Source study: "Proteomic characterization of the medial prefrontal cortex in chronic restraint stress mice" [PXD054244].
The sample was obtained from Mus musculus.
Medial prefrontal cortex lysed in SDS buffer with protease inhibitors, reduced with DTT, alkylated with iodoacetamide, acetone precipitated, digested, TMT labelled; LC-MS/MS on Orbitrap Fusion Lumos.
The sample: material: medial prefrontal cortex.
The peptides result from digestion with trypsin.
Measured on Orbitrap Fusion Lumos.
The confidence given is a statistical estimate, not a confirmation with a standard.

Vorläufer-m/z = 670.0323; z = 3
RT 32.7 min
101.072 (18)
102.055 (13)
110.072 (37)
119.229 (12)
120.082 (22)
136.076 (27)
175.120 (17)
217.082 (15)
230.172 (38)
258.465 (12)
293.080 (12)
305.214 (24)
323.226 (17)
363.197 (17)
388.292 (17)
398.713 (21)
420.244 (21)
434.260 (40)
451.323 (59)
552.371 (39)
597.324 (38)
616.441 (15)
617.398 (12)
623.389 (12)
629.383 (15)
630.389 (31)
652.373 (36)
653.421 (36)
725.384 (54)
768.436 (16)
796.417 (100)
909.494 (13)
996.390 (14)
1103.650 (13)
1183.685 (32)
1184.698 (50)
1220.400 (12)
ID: [TMTpro]-EYQALETSETTK[TMTpro] [99%]
PTMs: a TMTpro tag on the N-terminus and a TMTpro tag on K12 | Monoisotopic mass: 2007.0657 Da | Mass error: +4.6 ppm | Matched intensity: 48% | Bonds covered: 7 of 11 | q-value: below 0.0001 | From protein: Asnsd1 upstream reading frame (Asdurf, A0A494BB10) | Residues whose order the peaks leave open: L5-E9
Annotation: 451.323: y1 +K[TMTpro]; 552.371: y2 +T; 653.421: y3 +T; 434.260: b1 +[TMTpro]-E; 597.324: b2 +Y; 725.384: b3 +Q; 796.417: b4 +A; 217.082: int SE; 101.072: Imm-Q; 102.055: Imm-E; 136.076: Imm-Y; 305.214: tag ion